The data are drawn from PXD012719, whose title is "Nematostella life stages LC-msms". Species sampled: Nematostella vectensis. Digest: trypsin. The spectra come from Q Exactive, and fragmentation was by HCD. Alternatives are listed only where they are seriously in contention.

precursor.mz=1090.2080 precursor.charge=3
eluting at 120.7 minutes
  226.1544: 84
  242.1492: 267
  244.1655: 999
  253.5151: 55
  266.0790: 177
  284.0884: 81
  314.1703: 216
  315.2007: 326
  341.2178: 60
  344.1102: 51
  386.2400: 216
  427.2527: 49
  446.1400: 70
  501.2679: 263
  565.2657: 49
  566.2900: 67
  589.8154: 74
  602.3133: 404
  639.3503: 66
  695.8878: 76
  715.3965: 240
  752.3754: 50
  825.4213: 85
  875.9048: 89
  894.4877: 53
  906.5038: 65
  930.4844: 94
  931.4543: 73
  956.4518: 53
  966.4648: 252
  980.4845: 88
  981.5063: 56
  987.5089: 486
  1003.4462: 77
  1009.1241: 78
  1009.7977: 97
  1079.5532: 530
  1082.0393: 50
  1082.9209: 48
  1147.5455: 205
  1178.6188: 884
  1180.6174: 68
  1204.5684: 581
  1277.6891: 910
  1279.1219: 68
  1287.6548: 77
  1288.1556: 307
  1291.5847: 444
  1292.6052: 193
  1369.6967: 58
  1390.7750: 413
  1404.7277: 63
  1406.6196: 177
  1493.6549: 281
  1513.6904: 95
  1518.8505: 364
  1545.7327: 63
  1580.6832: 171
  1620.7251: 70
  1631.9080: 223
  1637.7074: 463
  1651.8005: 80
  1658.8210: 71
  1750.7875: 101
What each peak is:
226.1544	y2-H2O
242.1492	internal LQ
244.1655	y2
314.1703	b3
315.2007	y3
341.2178	internal VLQ
386.2400	y4
427.2527	b4
501.2679	y5
565.2657	y11-H2O^2
589.8154	b10^2
602.3133	y6
639.3503	b11^2
695.8878	b12^2
715.3965	y7
875.9048	y18^2
930.4844	y9
966.4648	b8
987.5089	y10
1079.5532	b9
1147.5455	y11
1178.6188	b10
1204.5684	y12
1277.6891	b11
1291.5847	y13
1390.7750	b12
1406.6196	y14
1493.6549	y15
1518.8505	b13
1580.6832	y16
1631.9080	b14
1637.7074	y17
1750.7875	y18
Hits:
- VVDLWSEHLVVLQLGSSDSGC(cam)GSQLTDAAPK (0.99)
Mods: carbamidomethylation on C21
Chemical formula: C141H226N38O49S
Explained intensity: 80%
Bonds covered: 23 of 30
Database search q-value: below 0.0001
Protein match: RING-type E3 ubiquitin transferase (NEMVEDRAFT_v1g244505, A7SDG7)
Location: 599-629
Residues the ladder does not order: V1-D3, W5-H8, S23-Q24, P30-K31